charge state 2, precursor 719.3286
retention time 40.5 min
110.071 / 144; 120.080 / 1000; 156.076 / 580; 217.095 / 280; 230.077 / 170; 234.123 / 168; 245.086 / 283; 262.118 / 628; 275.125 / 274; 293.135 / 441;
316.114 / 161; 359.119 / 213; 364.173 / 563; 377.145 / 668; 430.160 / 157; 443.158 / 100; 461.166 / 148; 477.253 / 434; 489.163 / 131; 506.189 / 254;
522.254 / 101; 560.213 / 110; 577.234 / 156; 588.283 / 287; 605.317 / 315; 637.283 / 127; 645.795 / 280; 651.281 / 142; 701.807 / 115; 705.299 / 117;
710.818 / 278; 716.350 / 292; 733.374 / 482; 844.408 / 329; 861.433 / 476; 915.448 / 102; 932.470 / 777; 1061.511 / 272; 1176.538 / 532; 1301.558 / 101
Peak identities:
120.080  imm. F
932.470  y_8
377.145  b_3
262.118  b_2
156.076  y_1
364.173  y_3
1176.538  y_10
733.374  y_6
861.433  y_7
293.135  y_2
477.253  y_4
844.408  y_7-NH3
605.317  y_5
716.350  y_6-NH3
588.283  y_5-NH3
645.795  y_11²⁺
710.818  precursor-NH3²⁺
275.125  y_2-H2O
1061.511  y_9
506.189  b_4
359.119  int NDE
230.077  int ND
234.123  a_2
316.114  int DEA
430.160  int NDEA
110.071  imm. H
489.163  b_4-NH3
637.283  y_11-NH3²⁺
915.448  y_8-NH3
522.254  y_9-H2O²⁺
Best match: FNDEAQQQLAHH
Certainty: 99%
Competing matches: nothing close
Monoisotopic mass: 1436.6433 Da
Error: -0.4 ppm
From protein: Myoglobin-1 (myb-1, G3C8V8)
Measured neutral mass: 1436.643 Da
Stretches of unproven order: none

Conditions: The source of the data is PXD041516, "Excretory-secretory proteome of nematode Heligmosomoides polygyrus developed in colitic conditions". The origin of the sample is Heligmosomoides polygyrus bakeri. Sample details: material: excretory-secretory products; time: L4 stage (6 days post infection). The protease used was trypsin. For these measurements the instrument was LTQ Orbitrap Elite.